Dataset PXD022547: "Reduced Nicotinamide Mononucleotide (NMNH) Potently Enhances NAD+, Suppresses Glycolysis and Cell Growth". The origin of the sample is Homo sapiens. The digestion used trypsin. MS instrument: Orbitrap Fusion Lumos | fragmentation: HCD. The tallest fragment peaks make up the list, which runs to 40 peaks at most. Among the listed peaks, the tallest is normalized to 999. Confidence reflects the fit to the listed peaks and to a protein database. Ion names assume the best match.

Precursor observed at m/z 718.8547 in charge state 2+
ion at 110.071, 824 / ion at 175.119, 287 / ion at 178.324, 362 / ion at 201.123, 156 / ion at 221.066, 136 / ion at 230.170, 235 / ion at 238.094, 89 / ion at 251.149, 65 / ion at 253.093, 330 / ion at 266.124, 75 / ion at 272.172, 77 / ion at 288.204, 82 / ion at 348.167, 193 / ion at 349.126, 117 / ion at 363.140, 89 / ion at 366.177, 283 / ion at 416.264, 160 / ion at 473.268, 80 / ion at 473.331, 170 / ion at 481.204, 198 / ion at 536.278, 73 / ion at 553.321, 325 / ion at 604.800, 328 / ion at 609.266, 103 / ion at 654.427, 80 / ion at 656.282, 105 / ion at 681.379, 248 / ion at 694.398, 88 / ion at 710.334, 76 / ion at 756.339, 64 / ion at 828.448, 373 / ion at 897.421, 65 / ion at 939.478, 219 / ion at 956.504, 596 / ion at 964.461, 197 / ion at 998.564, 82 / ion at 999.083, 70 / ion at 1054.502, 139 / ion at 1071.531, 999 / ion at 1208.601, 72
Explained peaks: 110.071 = imm(H) | 175.119 = y1 | 201.123 = a2 | 251.149 = internal-LH | 253.093 = internal-HD | 266.124 = internal-QH | 288.204 = y2 | 348.167 = b3-H2O | 366.177 = b3 | 416.264 = y3 | 481.204 = b4 | 536.278 = y8 2+ | 553.321 = y4 | 604.800 = y9 2+ | 609.266 = b5 | 681.379 = y5 | 710.334 = precursor-NH3 2+ | 756.339 = b6 | 828.448 = y6 | 939.478 = y7-NH3 | 956.504 = y7 | 1054.502 = y8-NH3 | 1071.531 = y8 | 1208.601 = y9
Putative peptide: DLHDQFQHQLR
Est. probability: 99%
Formula: C62H93N21O19 | Explained intensity: 75% | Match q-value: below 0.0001 | Protein: Vacuolar protein sorting-associated protein 11 homolog (VPS11, Q9H270) | Residues: 879-889 | Species: Homo sapiens | Precursor neutral mass: 1435.695 Da | Residues the ladder does not order: D1-L2